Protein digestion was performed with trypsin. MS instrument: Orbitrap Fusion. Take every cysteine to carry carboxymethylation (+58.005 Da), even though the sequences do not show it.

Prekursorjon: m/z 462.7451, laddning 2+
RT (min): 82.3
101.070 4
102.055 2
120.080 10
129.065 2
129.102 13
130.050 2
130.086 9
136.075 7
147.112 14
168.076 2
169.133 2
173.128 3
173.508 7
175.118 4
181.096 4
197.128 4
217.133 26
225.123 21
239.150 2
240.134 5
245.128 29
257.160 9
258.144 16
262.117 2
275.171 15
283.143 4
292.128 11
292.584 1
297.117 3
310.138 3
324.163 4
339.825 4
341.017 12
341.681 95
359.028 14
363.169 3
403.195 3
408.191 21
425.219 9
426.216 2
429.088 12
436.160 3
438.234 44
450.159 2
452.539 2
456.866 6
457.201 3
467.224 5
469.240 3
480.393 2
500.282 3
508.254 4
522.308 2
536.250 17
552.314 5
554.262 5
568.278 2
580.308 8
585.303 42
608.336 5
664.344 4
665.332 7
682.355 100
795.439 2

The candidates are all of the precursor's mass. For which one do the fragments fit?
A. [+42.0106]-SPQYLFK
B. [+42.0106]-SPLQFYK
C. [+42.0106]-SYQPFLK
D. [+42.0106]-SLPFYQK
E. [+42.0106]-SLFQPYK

Answer: D

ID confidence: confident
Fragment ions: 147.11 [y1], 275.17 [y2], 438.23 [y3], 585.30 [y4], 682.36 [y5], 341.68 [y5²⁺], 795.44 [y6], 130.05 [b1], 129.10 [y1-H2O], 130.09 [y1-NH3], 257.16 [y2-H2O], 258.14 [y2-NH3], 568.28 [y4-NH3], 665.33 [y5-NH3], 225.12 [b2-H2O], 469.24 [b4-H2O], 102.06 [a1], 217.13 [int. PF-CO], 245.13 [int. PF], 292.13 [int. YQ], 408.19 [int. PFY], 536.25 [int. PFYQ], 101.07 [immonium Q], 120.08 [immonium F], 136.08 [immonium Y]